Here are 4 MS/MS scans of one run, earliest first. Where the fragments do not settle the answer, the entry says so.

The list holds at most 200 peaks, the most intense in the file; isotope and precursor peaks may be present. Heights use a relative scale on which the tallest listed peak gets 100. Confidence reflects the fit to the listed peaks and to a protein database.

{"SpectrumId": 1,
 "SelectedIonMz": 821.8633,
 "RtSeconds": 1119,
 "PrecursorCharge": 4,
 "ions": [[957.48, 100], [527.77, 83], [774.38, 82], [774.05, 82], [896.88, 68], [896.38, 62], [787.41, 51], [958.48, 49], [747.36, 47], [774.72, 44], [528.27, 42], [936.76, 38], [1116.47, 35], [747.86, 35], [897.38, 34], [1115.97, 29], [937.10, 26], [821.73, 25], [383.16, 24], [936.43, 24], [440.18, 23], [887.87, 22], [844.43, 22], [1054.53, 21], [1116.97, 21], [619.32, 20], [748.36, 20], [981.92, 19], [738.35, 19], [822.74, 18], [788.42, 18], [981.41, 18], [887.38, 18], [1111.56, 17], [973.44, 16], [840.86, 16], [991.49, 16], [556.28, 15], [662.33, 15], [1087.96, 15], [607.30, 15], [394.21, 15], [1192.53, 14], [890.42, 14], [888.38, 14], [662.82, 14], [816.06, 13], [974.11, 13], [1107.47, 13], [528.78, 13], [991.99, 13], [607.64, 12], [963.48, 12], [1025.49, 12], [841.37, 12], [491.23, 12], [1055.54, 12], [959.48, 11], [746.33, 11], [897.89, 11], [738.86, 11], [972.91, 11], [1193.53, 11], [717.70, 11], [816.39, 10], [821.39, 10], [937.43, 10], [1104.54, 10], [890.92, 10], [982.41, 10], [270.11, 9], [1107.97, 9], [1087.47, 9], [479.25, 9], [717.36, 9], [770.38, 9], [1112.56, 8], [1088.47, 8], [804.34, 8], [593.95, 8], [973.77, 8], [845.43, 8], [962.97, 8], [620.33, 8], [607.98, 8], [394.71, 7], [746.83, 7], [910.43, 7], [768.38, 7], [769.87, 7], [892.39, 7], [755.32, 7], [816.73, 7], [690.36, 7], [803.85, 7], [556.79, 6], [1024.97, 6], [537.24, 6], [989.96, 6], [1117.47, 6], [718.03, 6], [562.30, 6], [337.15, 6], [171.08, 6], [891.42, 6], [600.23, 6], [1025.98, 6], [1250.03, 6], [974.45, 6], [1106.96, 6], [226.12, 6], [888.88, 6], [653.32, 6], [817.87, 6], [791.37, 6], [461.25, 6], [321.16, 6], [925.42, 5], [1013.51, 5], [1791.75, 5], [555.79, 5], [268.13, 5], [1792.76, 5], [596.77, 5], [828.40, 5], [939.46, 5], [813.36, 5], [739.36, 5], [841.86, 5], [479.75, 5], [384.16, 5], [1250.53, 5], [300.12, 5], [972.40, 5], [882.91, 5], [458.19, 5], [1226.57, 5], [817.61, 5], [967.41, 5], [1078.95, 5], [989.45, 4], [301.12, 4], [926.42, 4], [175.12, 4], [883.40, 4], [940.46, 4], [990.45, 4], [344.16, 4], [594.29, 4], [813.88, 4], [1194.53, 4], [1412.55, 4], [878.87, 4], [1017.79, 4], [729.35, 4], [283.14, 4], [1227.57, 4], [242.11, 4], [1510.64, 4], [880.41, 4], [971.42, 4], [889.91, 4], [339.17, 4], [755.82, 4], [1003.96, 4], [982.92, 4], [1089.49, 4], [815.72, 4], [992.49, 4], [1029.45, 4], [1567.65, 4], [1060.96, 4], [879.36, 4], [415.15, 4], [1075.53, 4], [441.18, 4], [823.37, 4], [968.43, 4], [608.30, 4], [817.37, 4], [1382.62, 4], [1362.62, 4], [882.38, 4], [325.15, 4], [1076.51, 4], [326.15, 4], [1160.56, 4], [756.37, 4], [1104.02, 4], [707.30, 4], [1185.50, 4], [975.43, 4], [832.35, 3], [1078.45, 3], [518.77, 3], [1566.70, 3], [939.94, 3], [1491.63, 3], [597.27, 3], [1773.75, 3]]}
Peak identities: 175.12 [y1 +R], 461.25 [y4 +TGQ], 562.30 [y5 +T], 619.32 [y6 +G], 690.36 [y7 +A], 787.41 [y8 +P], 394.21 [y8++], 844.43 [y9 +G], 957.48 [y10 +P[Oxidation]], 479.25 [y10++], 1054.53 [y11 +P], 527.77 [y11++], 1111.56 [y12 +G], 556.28 [y12++], 1226.57 [y13 +D], 662.33 [y14++ +P], 747.36 [y16++ +P[Oxidation]G], 226.12 [b3 +GPA], 283.14 [b4 +G], 892.39 [b11], 1192.53 [b14 +KGD], 596.77 [b14++], 1362.62 [b16 +P[Oxidation]G], 1491.63 [b17 +E], 746.33 [b17++], 803.85 [b18++ +D], 832.35 [b19++ +G], 1791.75 [b20 +Q], 896.38 [b20++], 981.41 [b22++ +P[Oxidation]G], 1087.47 [b24++ +PD], 1115.97 [b25++ +G], 770.38 [y8-NH3], 518.77 [y11-H2O++], 653.32 [y14-H2O++], 738.35 [y16-H2O++], 491.23 [b6-H2O], 1773.75 [b20-H2O], 887.38 [b20-H2O++], 887.87 [b20-NH3++], 972.40 [b22-H2O++], 972.91 [b22-NH3++], 1078.45 [b24-H2O++], 1106.96 [b25-H2O++], 1107.47 [b25-NH3++], 817.37 [precursor-H2O++++], 817.61 [precursor-NH3++++], 171.08 [internal GP[Oxidation]], 242.11 [internal QP[Oxidation]], 268.13 [internal P[Oxidation]GP], 270.11 [internal PGD], 300.12 [internal P[Oxidation]GE], 301.12 [internal DGQ], 325.15 [internal P[Oxidation]GGP], 339.17 [internal PAGP[Oxidation]], 383.16 [internal P[Oxidation]GPD], 440.18 [internal P[Oxidation]GPDG], 537.24 [internal P[Oxidation]GPDGP], 600.23 [internal P[Oxidation]GEDGQ], 394.71 [y8++ isotope], 441.18 [internal P[Oxidation]GPDG isotope], 479.75 [y10++ isotope], 528.27 [y11++ isotope], 528.78 [y11++ 2nd isotope], 556.79 [y12++ isotope], 597.27 [b14++ isotope], 620.33 [y6 isotope], 662.82 [y14++ isotope], 738.86 [y16-H2O++ isotope], 739.36 [y16-H2O++ 2nd isotope], 746.83 [b17++ isotope], 747.86 [y16++ isotope], 748.36 [y16++ 2nd isotope], 788.42 [y8 isotope], 804.34 [b18++ isotope], 845.43 [y9 isotope], 888.38 [b20-NH3++ isotope], 888.88 [b20-NH3++ 2nd isotope], 896.88 [b20++ isotope], 897.38 [b20++ 2nd isotope], 897.89 [b20++ 3rd isotope], 958.48 [y10 isotope], 959.48 [y10 2nd isotope], 981.92 [b22++ isotope], 982.41 [b22++ 2nd isotope], 982.92 [b22++ 3rd isotope], 1055.54 [y11 isotope], 1078.95 [b24-H2O++ isotope], 1087.96 [b24++ isotope], 1088.47 [b24++ 2nd isotope], 1107.97 [b25-NH3++ isotope], 1112.56 [y12 isotope], 1116.47 [b25++ isotope], 1116.97 [b25++ 2nd isotope], 1117.47 [b25++ 3rd isotope], 1193.53 [b14 isotope], 1194.53 [b14 2nd isotope], 1227.57 [y13 isotope], 1792.76 [b20 isotope]
Call: GPAGP[Oxidation]P[Oxidation]GGPGDKGDP[Oxidation]GEDGQP[Oxidation]GPDGPP[Oxidation]GPAGTTGQR [very low, 25%]; or GP[Oxidation]AGPP[Oxidation]GGPGDKGDP[Oxidation]GEDGQP[Oxidation]GPDGPP[Oxidation]GPAGTTGQR [very low, 20%]; or GPAGP[Oxidation]PGGP[Oxidation]GDKGDP[Oxidation]GEDGQP[Oxidation]GPDGPP[Oxidation]GPAGTTGQR [very low, 15%]; or GP[Oxidation]AGPPGGP[Oxidation]GDKGDP[Oxidation]GEDGQP[Oxidation]GPDGPP[Oxidation]GPAGTTGQR [very low, 10%]
The doubt is over which residue is modified.

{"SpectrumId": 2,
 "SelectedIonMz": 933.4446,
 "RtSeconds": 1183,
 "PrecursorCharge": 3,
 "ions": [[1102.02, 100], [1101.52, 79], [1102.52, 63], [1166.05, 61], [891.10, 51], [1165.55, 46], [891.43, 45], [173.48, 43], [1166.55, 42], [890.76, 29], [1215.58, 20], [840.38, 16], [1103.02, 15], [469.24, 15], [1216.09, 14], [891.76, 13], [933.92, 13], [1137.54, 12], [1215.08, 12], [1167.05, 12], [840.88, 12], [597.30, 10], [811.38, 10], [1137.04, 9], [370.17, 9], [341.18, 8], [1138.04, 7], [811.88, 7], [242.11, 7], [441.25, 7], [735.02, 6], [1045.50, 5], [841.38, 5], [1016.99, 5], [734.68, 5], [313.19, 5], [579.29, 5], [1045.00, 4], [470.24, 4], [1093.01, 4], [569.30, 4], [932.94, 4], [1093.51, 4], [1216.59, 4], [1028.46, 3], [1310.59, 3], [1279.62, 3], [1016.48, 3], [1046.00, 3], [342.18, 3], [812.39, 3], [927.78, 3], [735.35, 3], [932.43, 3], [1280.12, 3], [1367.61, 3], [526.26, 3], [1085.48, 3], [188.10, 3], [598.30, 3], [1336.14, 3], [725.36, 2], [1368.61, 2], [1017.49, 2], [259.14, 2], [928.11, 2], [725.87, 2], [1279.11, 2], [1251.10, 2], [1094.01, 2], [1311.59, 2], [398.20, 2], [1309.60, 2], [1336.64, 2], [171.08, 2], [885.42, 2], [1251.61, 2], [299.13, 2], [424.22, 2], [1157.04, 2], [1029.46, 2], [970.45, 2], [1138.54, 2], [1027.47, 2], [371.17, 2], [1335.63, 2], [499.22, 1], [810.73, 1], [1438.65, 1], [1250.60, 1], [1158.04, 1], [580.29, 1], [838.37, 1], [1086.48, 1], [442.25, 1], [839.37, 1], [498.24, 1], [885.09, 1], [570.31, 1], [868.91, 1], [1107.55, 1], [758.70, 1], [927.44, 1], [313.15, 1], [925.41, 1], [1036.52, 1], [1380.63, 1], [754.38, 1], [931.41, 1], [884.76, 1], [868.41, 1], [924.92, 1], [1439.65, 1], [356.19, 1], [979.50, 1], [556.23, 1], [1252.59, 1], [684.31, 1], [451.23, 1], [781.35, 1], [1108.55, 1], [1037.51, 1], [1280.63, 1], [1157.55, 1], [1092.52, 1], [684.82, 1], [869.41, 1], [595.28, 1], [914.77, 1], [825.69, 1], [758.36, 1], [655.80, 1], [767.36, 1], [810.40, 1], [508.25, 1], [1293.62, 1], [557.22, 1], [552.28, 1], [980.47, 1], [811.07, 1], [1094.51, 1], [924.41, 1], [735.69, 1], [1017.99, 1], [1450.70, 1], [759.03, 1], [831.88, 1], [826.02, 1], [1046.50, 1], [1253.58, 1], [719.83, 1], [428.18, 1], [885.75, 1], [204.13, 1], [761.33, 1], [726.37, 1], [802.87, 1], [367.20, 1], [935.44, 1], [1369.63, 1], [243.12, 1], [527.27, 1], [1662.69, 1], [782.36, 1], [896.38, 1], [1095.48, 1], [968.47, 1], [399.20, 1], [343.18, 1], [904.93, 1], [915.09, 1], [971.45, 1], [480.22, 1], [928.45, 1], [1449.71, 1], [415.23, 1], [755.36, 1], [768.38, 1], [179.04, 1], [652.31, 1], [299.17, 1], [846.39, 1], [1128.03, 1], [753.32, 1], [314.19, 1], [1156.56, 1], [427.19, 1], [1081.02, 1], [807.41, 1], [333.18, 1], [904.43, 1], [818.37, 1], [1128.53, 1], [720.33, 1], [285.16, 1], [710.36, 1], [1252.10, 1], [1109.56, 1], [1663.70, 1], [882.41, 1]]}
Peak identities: 754.38 [y8], 979.50 [y11 +PAG], 1036.52 [y12 +G], 1107.55 [y13 +A], 1293.62 [y15 +GE], 1449.71 [y16 +R], 725.36 [y16++], 811.38 [y18++ +GD], 868.41 [y19++ +N], 1016.48 [y23++], 1045.00 [y24++ +G], 1101.52 [y25++ +P[Oxidation]], 1137.04 [y26++ +A], 1165.55 [y27++ +G], 1215.08 [y28++ +V], 1250.60 [y29++ +A], 1279.11 [y30++ +G], 1335.63 [y31++ +P[Oxidation]], 890.76 [y31+++], 242.11 [b3 +GAP[Oxidation]], 299.13 [b4 +G], 370.17 [b5 +A], 469.24 [b6 +V], 526.26 [b7 +G], 597.30 [b8 +A], 767.36 [b10 +P[Oxidation]G], 846.39 [b20++], 802.87 [y18-NH3++], 1092.52 [y25-H2O++], 1093.01 [y25-NH3++], 1128.03 [y26-H2O++], 1156.56 [y27-H2O++], 1157.04 [y27-NH3++], 451.23 [b6-H2O], 508.25 [b7-H2O], 579.29 [b8-H2O], 342.18 [a5], 441.25 [a6], 569.30 [a8], 927.44 [precursor-H2O+++], 927.78 [precursor-NH3+++], 171.08 [internal P[Oxidation]G], 285.16 [internal GAVG], 313.15 [internal AP[Oxidation]GA], 341.18 [internal P[Oxidation]GAV], 398.20 [internal P[Oxidation]GAVG], 243.12 [b3 isotope], 343.18 [a5 isotope], 371.17 [b5 isotope], 399.20 [internal P[Oxidation]GAVG isotope], 442.25 [a6 isotope], 470.24 [b6 isotope], 527.27 [b7 isotope], 570.31 [a8 isotope], 580.29 [b8-H2O isotope], 598.30 [b8 isotope], 725.87 [y16++ isotope], 726.37 [y16++ 2nd isotope], 811.88 [y18++ isotope], 812.39 [y18++ 2nd isotope], 868.91 [y19++ isotope], 869.41 [y19++ 2nd isotope], 891.10 [y31+++ isotope], 891.43 [y31+++ 2nd isotope], 891.76 [y31+++ 3rd isotope], 928.11 [precursor-NH3+++ isotope], 928.45 [precursor-NH3+++ 2nd isotope], 1016.99 [y23++ isotope], 1017.49 [y23++ 2nd isotope], 1017.99 [y23++ 3rd isotope], 1045.50 [y24++ isotope], 1046.00 [y24++ 2nd isotope], 1046.50 [y24++ 3rd isotope], 1093.51 [y25-NH3++ isotope], 1094.01 [y25-NH3++ 2nd isotope], 1094.51 [y25-NH3++ 3rd isotope], 1102.02 [y25++ isotope], 1102.52 [y25++ 2nd isotope], 1103.02 [y25++ 3rd isotope], 1108.55 [y13 isotope], 1109.56 [y13 2nd isotope], 1128.53 [y26-H2O++ isotope], 1137.54 [y26++ isotope], 1138.04 [y26++ 2nd isotope], 1138.54 [y26++ 3rd isotope], 1157.55 [y27-NH3++ isotope], 1158.04 [y27-NH3++ 2nd isotope], 1166.05 [y27++ isotope], 1166.55 [y27++ 2nd isotope], 1167.05 [y27++ 3rd isotope], 1215.58 [y28++ isotope], 1216.09 [y28++ 2nd isotope], 1216.59 [y28++ 3rd isotope], 1251.10 [y29++ isotope], 1251.61 [y29++ 2nd isotope], 1252.10 [y29++ 3rd isotope], 1279.62 [y30++ isotope], 1280.12 [y30++ 2nd isotope], 1280.63 [y30++ 3rd isotope]
Call: GAP[Oxidation]GAVGAP[Oxidation]GPAGANGDRGEAGPAGPAGP[Oxidation]AGP[Oxidation]R [very low, 25%]; or GAP[Oxidation]GAVGAP[Oxidation]GPAGANGDRGEAGPAGP[Oxidation]AGP[Oxidation]AGPR [very low, 25%]; or GAP[Oxidation]GAVGAP[Oxidation]GPAGANGDRGEAGPAGP[Oxidation]AGPAGP[Oxidation]R [very low, 25%]
The doubt is over which residue is modified.

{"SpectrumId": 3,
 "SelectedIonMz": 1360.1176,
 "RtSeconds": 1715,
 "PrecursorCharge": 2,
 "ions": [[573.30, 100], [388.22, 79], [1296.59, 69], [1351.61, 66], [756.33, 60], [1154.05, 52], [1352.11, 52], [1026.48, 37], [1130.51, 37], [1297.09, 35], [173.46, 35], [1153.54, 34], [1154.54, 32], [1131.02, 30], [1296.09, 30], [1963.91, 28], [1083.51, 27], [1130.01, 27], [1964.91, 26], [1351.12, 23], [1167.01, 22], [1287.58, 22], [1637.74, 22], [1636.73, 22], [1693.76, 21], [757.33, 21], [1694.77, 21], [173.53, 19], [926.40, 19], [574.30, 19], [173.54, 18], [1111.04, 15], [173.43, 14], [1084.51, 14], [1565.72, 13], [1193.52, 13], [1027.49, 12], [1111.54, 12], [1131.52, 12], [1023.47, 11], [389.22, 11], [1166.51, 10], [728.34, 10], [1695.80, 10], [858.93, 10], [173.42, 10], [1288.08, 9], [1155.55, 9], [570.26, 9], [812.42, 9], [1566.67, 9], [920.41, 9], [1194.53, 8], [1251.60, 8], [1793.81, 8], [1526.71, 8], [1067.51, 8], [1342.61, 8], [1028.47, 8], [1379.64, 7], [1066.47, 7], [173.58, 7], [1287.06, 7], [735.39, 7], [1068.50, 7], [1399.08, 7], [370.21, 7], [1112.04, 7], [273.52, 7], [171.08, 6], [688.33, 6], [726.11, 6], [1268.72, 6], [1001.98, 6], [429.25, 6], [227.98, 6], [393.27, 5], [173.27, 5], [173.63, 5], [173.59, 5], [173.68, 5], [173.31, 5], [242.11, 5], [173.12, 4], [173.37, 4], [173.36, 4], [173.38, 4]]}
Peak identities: 388.22 [y4], 573.30 [y6 +GQ], 688.33 [y7 +D], 1026.48 [y11], 1083.51 [y12 +G], 1526.71 [y17], 1793.81 [y20 +PP[Oxidation]G], 1963.91 [y22 +P[Oxidation]G], 1153.54 [y25++ +RGE], 1296.09 [y28++ +P[Oxidation]GD], 242.11 [b3 +GAP[Oxidation]], 570.26 [b6 +GDR], 756.33 [b8 +GE], 926.40 [b10 +P[Oxidation]G], 1023.47 [b11 +P], 1193.52 [b13 +P[Oxidation]G], 1565.72 [b17], 1636.73 [b18 +A], 1693.76 [b19 +G], 1166.51 [b26++], 1287.06 [b29++ +P[Oxidation]GA], 370.21 [y4-H2O], 1066.47 [y12-NH3], 1287.58 [y28-NH3++], 728.34 [a8], 1351.12 [precursor-H2O++], 1351.61 [precursor-NH3++], 171.08 [internal P[Oxidation]G], 389.22 [y4 isotope], 574.30 [y6 isotope], 757.33 [b8 isotope], 1027.49 [y11 isotope], 1084.51 [y12 isotope], 1154.05 [y25++ isotope], 1154.54 [y25++ 2nd isotope], 1167.01 [b26++ isotope], 1194.53 [b13 isotope], 1288.08 [y28-NH3++ isotope], 1296.59 [y28++ isotope], 1297.09 [y28++ 2nd isotope], 1352.11 [precursor-NH3++ isotope], 1637.74 [b18 isotope], 1694.77 [b19 isotope], 1964.91 [y22 isotope]
Call: GAP[Oxidation]GDRGEP[Oxidation]GPP[Oxidation]GPAGFAGPP[Oxidation]GADGQP[Oxidation]GAK [moderate, 70%]

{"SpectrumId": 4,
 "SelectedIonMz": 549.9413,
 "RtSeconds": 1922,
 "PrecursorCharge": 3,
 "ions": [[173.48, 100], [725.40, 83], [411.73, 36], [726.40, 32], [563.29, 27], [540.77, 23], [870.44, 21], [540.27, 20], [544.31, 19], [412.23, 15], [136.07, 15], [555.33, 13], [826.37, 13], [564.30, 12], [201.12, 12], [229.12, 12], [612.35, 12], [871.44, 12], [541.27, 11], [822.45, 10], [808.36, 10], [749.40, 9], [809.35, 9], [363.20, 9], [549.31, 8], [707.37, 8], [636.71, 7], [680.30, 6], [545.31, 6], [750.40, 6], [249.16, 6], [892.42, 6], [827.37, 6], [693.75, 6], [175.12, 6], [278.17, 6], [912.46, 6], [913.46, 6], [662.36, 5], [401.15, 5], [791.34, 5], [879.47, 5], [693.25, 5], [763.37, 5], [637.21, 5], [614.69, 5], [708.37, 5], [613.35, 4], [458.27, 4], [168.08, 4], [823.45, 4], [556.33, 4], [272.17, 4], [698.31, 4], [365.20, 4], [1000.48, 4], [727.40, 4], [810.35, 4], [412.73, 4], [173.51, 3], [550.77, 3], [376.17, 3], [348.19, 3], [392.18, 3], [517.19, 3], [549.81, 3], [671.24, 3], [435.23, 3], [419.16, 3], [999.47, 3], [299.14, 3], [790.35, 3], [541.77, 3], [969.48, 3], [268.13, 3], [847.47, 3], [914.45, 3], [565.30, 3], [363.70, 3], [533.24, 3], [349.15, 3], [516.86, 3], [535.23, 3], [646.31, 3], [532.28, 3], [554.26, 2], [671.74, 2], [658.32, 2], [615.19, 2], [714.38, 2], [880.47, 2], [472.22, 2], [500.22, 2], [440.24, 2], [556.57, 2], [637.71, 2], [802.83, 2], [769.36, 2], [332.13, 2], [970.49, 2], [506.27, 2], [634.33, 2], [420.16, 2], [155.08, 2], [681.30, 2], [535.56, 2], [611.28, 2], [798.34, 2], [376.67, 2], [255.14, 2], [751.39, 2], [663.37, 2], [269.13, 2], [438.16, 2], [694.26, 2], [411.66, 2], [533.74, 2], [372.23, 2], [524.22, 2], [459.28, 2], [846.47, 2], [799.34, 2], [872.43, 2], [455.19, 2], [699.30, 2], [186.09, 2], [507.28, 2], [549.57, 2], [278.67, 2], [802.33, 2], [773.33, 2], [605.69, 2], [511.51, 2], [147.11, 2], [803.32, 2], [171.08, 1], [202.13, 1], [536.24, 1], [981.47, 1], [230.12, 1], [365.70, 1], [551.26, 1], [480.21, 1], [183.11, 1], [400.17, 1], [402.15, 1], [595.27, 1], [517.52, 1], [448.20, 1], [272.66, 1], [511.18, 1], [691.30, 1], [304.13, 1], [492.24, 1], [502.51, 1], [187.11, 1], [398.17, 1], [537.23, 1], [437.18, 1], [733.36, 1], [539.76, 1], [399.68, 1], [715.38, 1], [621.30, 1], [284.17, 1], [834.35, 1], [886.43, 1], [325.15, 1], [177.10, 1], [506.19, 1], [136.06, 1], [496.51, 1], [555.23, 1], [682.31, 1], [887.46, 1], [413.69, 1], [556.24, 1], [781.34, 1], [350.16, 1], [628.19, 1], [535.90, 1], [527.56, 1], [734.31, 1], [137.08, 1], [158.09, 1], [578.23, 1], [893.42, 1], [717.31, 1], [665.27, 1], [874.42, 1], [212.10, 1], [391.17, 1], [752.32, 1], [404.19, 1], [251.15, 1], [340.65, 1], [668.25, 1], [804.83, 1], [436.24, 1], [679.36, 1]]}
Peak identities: 175.12 [y1 +R], 458.27 [y4 +P[Oxidation]GL], 555.33 [y5 +P], 278.17 [y5++], 612.35 [y6 +G], 725.40 [y7 +P[Oxidation]], 363.20 [y7++], 822.45 [y8 +P], 411.73 [y8++], 879.47 [y9 +G], 440.24 [y9++], 155.08 [b2 +GP], 269.13 [b3 +N], 455.19 [b5 +GE], 554.26 [b6 +V], 611.28 [b7 +G], 698.31 [b8 +S], 769.36 [b9 +A], 826.37 [b10 +G], 158.09 [y1-NH3], 437.18 [b5-H2O], 438.16 [b5-NH3], 537.23 [b6-NH3], 680.30 [b8-H2O], 752.32 [b9-NH3], 808.36 [b10-H2O], 809.35 [b10-NH3], 268.13 [internal GPP[Oxidation]], 325.15 [internal GPP[Oxidation]G], 398.17 [internal PNGE], 278.67 [y5++ isotope], 363.70 [y7++ isotope], 412.23 [y8++ isotope], 412.73 [y8++ 2nd isotope], 459.28 [y4 isotope], 556.33 [y5 isotope], 613.35 [y6 isotope], 681.30 [b8-H2O isotope], 682.31 [b8-H2O 2nd isotope], 726.40 [y7 isotope], 727.40 [y7 2nd isotope], 810.35 [b10-NH3 isotope], 823.45 [y8 isotope], 827.37 [b10 isotope], 880.47 [y9 isotope]
Call: GPNGEVGSAGPP[Oxidation]GPP[Oxidation]GLR [moderate, 75%]

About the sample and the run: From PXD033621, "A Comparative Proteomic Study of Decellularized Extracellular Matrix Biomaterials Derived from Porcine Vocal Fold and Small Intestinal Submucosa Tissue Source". Taxonomy: Sus scrofa. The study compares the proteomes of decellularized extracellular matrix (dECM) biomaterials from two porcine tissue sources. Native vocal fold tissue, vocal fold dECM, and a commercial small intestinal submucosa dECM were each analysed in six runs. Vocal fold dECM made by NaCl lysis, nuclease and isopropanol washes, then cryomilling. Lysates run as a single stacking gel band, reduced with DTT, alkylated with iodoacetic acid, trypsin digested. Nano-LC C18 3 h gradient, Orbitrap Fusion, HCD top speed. Conditions of this sample: material: small intestinal submucosa; treatment: decellularized (commercial). Peptides were generated by digestion with trypsin. Run on Orbitrap Fusion.